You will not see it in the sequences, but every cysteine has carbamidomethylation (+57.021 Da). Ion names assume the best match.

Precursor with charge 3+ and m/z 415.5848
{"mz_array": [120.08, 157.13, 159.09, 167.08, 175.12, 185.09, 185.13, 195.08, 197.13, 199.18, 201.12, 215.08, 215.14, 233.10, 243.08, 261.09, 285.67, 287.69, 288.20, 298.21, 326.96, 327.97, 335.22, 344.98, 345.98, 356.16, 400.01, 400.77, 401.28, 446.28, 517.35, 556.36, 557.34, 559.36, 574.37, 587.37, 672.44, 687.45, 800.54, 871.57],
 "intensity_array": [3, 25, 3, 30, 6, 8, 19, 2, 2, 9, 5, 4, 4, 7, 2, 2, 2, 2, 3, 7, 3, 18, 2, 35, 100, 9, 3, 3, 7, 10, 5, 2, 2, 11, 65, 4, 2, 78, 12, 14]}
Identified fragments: 233.10 is a2 | 243.08 is b2-H2O | 261.09 is b2 | 287.69 is y5++ | 298.21 is internal LAI | 335.22 is y6-H2O++ | 356.16 is b3-H2O | 400.77 is y7++ | 517.35 is y4 | 556.36 is y5-H2O | 557.34 is y5-NH3 | 574.37 is y5 | 687.45 is y6 | 800.54 is y7 | 871.57 is y8
Sequences that fit: {"EMLAILGTLRK": "99%"}
Chemical formula: C55H101N15O15S
Theoretical neutral mass: 1243.7322 Da
Precursor error: +0.3 ppm
Share of listed intensity explained: 40%
Bonds covered: 6 of 10
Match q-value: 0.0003
Measured neutral mass: 1243.733 Da
Residues the ladder does not order: E1-M2, T8-K11

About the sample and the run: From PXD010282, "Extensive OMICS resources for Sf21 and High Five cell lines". Organisms in this study: Spodoptera frugiperda and Trichoplusia ni. The sample: strain: High Five; material: cells; extract: tryptic peptides, high pH reversed-phase prefractionated; method: MaxQuant Andromeda peak list, HCD FTMS. The protease used was trypsin. Note that fragments of known charge are reported as if singly charged.